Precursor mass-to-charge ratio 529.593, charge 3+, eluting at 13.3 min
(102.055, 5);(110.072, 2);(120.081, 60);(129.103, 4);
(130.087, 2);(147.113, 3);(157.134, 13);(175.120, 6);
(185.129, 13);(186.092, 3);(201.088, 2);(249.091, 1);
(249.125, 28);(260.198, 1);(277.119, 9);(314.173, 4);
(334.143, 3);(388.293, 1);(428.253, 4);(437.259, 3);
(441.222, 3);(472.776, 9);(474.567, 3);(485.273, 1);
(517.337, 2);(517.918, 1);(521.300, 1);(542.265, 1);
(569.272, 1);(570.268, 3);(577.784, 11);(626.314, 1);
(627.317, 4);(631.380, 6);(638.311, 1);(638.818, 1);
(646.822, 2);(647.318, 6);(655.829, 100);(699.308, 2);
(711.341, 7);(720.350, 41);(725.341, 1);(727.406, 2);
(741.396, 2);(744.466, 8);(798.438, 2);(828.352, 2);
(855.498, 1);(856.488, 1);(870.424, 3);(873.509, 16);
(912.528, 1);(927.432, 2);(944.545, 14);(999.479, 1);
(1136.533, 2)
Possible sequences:
* FEGVARVEEEHER [almost certain, 99%]
Modified residues: none | Elemental formula: C67H103N21O24 | Share of listed intensity explained: 68% | Peptide ends: one end was not made by the enzyme | Order taken from the database: R6-V7, H11-E12
Matched peaks:
- y11++, 655.829
- imm(F), 120.081
- y12++, 720.350
- a2, 249.125
- y9++, 577.784
- b2, 277.119
- y12-H2O++, 711.341
- y1, 175.120
- y11-NH3++, 647.318
- imm(E), 102.055
- y10++, 627.317
- y3, 441.222
- y4, 570.268
- b3, 334.143
- y11-H2O++, 646.822
- y5, 699.308
- imm(H), 110.072
- y6, 828.352
- y9-NH3++, 569.272
- y8++, 542.265

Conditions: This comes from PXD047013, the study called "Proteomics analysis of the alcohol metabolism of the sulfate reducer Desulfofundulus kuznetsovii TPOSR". The sample originates from Desulfofundulus sp. TPOSR. Recorded for this sample: strain: TPOSR (DSM 110707); genome: GCF_011393055.1; material: cells; treatment: methanol (20 mM) as electron donor; time: mid-exponential phase. The proteins underwent trypsin digestion. Tandem mass spectra were obtained on Orbitrap Exploris 480 by means of HCD fragmentation.